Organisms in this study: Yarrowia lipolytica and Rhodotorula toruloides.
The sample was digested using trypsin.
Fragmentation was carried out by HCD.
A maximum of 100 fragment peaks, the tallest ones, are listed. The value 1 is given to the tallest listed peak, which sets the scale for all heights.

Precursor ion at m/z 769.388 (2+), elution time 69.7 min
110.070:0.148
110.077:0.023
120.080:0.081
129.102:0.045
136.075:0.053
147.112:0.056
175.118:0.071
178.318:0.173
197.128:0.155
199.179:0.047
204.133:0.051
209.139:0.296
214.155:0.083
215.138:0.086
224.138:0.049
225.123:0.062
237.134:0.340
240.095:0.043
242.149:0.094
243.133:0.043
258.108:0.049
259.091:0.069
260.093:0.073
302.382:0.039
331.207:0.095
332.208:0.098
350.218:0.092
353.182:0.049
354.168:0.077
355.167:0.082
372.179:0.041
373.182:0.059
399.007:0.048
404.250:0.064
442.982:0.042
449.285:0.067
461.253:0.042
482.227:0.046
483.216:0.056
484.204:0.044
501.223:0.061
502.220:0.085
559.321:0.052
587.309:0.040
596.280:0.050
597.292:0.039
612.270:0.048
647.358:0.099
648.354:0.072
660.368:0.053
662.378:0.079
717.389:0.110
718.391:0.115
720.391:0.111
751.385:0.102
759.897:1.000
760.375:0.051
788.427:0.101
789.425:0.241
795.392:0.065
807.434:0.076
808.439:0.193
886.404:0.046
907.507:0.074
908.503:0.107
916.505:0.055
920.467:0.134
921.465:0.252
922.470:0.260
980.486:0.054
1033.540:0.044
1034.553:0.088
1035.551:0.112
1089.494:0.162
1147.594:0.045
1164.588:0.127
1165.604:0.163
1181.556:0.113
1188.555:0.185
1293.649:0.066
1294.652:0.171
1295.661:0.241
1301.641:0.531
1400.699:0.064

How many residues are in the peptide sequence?
Residues: 13.

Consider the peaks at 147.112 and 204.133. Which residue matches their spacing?
They sit 57.021 apart, and that matches glycine (G) (residue mass 57.021).

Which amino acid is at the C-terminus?
Lysine [K].

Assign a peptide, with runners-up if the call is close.
HVIVYMDFESLGK (prob. 0.99)

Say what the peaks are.
110.070  imm H
120.080  imm F
129.102  y1-H2O
136.075  imm Y
147.112  y1
204.133  y2
209.139  a2
237.134  b2
332.208  b3-H2O
350.218  b3
404.250  y4
449.285  b4
760.375  precursor-H2O^2+
795.392  y7
1089.494  y9
1188.555  y10
1301.641  y11
1400.699  y12

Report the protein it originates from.
RHTO0S21e01508g1_1 (RHTO0S_21e01508g, A0A061BFZ4, Rhodotorula toruloides), residues 597 to 609; number of other genes with the same peptide: 2.

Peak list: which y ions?
y1, y2, y4, y7, y9, y10, y11 and y12.

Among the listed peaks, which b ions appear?
b2, b3 and b4.

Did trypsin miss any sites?
None were missed.